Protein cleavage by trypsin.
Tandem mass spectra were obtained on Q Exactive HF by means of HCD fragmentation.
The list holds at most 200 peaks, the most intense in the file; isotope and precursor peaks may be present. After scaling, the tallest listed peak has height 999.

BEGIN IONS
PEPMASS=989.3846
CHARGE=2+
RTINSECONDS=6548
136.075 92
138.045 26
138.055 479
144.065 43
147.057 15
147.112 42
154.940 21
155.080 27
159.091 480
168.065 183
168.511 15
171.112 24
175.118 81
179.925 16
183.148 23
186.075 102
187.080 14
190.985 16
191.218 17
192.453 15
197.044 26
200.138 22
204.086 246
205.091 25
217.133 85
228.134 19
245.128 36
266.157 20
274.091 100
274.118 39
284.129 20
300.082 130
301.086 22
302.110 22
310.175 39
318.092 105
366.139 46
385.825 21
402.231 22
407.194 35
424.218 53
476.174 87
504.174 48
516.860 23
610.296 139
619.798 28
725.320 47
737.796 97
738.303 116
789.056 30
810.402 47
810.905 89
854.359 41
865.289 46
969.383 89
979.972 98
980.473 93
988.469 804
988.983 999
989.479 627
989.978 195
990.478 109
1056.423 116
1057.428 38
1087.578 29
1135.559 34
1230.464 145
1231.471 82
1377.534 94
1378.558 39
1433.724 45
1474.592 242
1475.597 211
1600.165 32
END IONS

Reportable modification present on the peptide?
Yes, as follows: propionamide on C7.

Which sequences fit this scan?
DSDWPFC(pam)SDEDWNYK
Conf.: 90%
Other possibilities: none close

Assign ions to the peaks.
136.075 -> imm(Y), 147.112 -> y1, 159.091 -> imm(W), 217.133 -> int PF-CO, 245.128 -> int PF, 274.118 -> int DW-CO, 300.082 -> b3-H2O, 301.086 -> b3-H2O+i, 302.110 -> int DW, 310.175 -> y2, 318.092 -> b3, 407.194 -> y3-NH3, 424.218 -> y3, 476.174 -> a4, 504.174 -> b4, 610.296 -> y4, 725.320 -> y5, 737.796 -> y11²⁺, 738.303 -> y11²⁺+i, 854.359 -> y6, 969.383 -> y7, 1056.423 -> y8, 1057.428 -> y8+i, 1230.464 -> y9, 1231.471 -> y9+i, 1377.534 -> y10, 1474.592 -> y11, 1475.597 -> y11+i

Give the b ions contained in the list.
b3 and b4.

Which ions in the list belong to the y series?
y1, y2, y3, y4, y5, y6, y7, y8, y9, y10 and y11.

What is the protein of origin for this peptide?
Fibrinogen alpha chain (FGA, P02671), residues 49 to 63.